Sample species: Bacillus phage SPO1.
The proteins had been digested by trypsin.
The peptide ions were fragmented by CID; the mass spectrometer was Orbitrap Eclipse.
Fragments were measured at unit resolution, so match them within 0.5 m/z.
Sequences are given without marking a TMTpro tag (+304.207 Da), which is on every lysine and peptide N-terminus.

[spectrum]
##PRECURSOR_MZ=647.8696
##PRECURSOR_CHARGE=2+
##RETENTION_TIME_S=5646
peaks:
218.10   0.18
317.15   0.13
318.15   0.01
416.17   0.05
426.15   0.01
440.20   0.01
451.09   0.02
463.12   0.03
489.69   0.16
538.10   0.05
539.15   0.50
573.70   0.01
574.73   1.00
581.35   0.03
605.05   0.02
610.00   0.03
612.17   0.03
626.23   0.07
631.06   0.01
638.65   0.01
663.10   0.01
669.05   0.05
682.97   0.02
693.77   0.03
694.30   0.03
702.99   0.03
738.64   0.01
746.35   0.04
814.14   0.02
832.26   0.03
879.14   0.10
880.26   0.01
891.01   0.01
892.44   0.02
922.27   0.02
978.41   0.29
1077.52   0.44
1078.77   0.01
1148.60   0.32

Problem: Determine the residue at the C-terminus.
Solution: Glutamine, Q.

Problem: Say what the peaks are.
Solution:
218.10	y2 +AQ
317.15	y3 +V
416.17	y4 +V
612.17	y6 +PV
832.26	y8 +YG
463.12	b2 +SA
626.23	b3 +Y
879.14	b6 +GPV
978.41	b7 +V
1077.52	b8 +V
1148.60	b9 +A
880.26	b6 isotope

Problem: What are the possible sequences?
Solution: SAYGPVVVAQ
Match confidence: confident, 99%

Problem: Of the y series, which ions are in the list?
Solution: y2, y3, y4, y6 and y8.

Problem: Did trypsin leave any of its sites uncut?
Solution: None were missed.

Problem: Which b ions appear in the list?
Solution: b2, b3, b6, b7, b8 and b9.

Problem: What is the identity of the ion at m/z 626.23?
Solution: m/z 626.23 = b3; the first 3 residues (SAY), charge 1+.